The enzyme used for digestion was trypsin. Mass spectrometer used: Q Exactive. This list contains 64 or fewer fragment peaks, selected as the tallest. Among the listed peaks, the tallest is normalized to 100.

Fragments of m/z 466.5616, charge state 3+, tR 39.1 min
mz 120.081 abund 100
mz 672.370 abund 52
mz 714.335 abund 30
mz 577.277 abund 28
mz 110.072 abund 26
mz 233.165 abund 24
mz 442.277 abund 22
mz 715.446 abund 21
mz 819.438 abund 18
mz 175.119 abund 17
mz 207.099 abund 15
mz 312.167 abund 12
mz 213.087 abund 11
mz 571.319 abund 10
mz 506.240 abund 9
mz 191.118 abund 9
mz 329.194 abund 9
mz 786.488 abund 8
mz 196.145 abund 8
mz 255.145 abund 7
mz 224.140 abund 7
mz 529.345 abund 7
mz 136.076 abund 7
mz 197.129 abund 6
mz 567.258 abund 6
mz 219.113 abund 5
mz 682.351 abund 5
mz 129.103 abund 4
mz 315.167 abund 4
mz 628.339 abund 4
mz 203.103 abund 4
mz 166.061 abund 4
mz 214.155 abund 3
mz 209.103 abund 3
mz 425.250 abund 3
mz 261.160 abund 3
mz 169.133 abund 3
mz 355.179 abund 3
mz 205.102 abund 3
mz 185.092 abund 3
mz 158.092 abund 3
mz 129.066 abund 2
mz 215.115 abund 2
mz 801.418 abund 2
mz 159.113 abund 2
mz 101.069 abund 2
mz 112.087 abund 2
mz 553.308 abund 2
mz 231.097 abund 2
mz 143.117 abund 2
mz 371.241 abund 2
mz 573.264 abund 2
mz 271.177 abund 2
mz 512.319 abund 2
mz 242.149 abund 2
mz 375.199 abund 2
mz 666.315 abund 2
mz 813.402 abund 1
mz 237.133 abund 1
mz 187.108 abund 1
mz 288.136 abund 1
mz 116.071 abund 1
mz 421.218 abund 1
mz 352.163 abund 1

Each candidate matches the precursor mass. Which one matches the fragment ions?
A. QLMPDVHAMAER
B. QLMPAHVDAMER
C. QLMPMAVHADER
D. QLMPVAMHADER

Option A.

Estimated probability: 0.99
Fragment annotation:
y1: 175.119
y3: 375.199
y4: 506.240
y5: 577.277
y6: 714.335
y7: 813.402
b2: 242.149
y1-NH3: 158.092
b2-H2O: 224.140
b3-H2O: 355.179
b5-H2O: 567.258
a1: 101.069
a2: 214.155
internal DVH: 352.163
imm. H: 110.072
imm. R-NH3: 112.087
Likely co-fragmented peptide: LFTEIGPR (2+, m/z 466.76): b2 261.160, y3 329.194, y4 442.277, y5 571.319, y6 672.370, y7 819.438